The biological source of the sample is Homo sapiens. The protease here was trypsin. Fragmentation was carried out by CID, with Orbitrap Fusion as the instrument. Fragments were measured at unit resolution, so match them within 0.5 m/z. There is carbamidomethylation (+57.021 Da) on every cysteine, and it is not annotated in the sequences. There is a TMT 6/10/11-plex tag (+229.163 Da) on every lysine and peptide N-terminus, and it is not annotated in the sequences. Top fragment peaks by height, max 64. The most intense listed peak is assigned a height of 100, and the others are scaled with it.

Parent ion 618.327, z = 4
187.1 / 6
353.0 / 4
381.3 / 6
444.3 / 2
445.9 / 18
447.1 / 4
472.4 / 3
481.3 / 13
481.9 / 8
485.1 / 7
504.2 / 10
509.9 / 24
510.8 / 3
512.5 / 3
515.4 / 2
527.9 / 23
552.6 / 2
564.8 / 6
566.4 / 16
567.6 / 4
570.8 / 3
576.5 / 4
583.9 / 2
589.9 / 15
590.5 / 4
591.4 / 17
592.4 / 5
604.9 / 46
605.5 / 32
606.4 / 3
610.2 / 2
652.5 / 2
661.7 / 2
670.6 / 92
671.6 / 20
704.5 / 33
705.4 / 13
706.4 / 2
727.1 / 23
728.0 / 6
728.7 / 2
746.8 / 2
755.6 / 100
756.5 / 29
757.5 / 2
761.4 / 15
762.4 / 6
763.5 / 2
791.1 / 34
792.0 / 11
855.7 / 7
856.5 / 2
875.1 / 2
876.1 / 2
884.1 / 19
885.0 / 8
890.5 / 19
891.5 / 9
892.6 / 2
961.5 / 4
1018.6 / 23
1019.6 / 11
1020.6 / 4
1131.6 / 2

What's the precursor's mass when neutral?
Computed: 2469.279 Da. Method: (m/z − 1.00728) × 4.

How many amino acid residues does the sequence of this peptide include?
Number of residues: 20.

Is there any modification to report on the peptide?
None.

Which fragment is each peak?
652.5 y5+, 512.5 y8++, 576.5 y9++, 604.9 y10++, 670.6 y11++, 727.1 y12++, 755.6 y13++, 504.2 y13+++, 791.1 y14++, 527.9 y14+++, 855.7 y15++, 884.1 y16++, 589.9 y16+++, 444.3 b2+, 591.4 b3+, 704.5 b4+, 761.4 b5+, 890.5 b6+, 445.9 b6++, 961.5 b7+, 481.3 b7++, 1018.6 b8+, 509.9 b8++, 1131.6 b9+, 566.4 b9++, 592.4 b3+ isotope, 705.4 b4+ isotope, 762.4 b5+ isotope, 891.5 b6+ isotope, 1019.6 b8+ isotope

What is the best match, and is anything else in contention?
VDFLGEAGIMGQFSHHNIIR (0.99)